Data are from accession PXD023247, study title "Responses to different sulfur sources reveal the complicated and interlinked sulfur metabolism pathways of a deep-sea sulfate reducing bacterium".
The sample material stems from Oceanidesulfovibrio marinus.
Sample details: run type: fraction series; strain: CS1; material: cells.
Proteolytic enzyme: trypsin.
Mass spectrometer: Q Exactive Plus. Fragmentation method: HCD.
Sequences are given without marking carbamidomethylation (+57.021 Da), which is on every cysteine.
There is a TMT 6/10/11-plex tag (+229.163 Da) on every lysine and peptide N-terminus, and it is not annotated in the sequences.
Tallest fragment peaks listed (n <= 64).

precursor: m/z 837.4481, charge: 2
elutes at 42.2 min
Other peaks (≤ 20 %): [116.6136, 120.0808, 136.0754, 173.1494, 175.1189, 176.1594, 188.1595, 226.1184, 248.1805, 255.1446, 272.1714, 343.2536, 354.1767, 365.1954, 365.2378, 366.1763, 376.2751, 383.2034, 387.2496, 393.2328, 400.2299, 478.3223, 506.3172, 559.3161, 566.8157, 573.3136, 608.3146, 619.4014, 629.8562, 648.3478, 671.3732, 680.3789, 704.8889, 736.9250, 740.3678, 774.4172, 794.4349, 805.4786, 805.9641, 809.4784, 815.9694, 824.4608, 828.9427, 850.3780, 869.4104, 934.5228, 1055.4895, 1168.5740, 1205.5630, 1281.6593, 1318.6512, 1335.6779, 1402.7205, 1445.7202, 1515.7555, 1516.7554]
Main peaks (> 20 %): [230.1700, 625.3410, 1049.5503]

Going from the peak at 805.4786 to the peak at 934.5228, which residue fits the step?
It works out to 129.0442, which fits glutamate (E) (residue mass 129.0426).

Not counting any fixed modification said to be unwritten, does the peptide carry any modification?
No, none.

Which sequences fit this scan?
YILWEDPQQPR, very strong, 99%

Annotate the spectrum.
625.3410 -> y5, 1049.5503 -> b6, 230.1700 -> tag ion, 393.2328 -> b1, 506.3172 -> b2, 619.4014 -> b3, 272.1714 -> y2, 934.5228 -> b5, 365.2378 -> a1, 255.1446 -> y2-NH3, 1168.5740 -> y9, 1055.4895 -> y8, 805.4786 -> b4, 354.1767 -> internal PQQ, 478.3223 -> a2, 1281.6593 -> y10, 608.3146 -> y5-NH3, 175.1189 -> y1, 740.3678 -> y6, 226.1184 -> internal PQ, 869.4104 -> y7, 400.2299 -> y3, 136.0754 -> imm Y, 1402.7205 -> b9, 383.2034 -> y3-NH3

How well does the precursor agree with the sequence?
Calculation gives m/z 837.4461, hence an error of +2.4 ppm.

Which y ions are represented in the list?
y1, y2, y3, y5, y6, y7, y8, y9 and y10.

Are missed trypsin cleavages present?
No.